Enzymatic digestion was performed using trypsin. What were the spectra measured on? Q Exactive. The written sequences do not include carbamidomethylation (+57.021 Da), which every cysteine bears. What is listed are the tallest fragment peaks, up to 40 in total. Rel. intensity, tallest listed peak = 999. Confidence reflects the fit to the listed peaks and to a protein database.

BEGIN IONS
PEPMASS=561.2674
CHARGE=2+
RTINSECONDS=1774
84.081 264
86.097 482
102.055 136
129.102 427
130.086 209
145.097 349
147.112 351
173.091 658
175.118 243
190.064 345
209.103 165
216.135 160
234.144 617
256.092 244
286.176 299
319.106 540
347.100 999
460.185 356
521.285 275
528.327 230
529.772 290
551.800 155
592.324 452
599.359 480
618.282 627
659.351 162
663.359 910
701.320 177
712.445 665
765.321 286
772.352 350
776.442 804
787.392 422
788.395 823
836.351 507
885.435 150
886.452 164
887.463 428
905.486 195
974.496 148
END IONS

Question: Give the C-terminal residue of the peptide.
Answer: Arginine (R).

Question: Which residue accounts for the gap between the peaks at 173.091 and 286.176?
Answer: The gap is 113.085, which matches leucine or isoleucine (L/I), residue mass 113.084.

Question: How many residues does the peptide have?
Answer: Residue count: 11.

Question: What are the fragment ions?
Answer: 175.118 y1 | 618.282 y6 | 765.321 y7 | 836.351 y8 | 173.091 b2 | 286.176 b3 | 701.320 y7-CH4SO | 772.352 y8-CH4SO | 885.435 y9-CH4SO | 145.097 a2 | 86.097 imm(L/I) | 102.055 imm(E)

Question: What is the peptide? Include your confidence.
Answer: TALAM(+15.99)GEEAGR 99%

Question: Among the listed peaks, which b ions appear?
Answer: b2 and b3.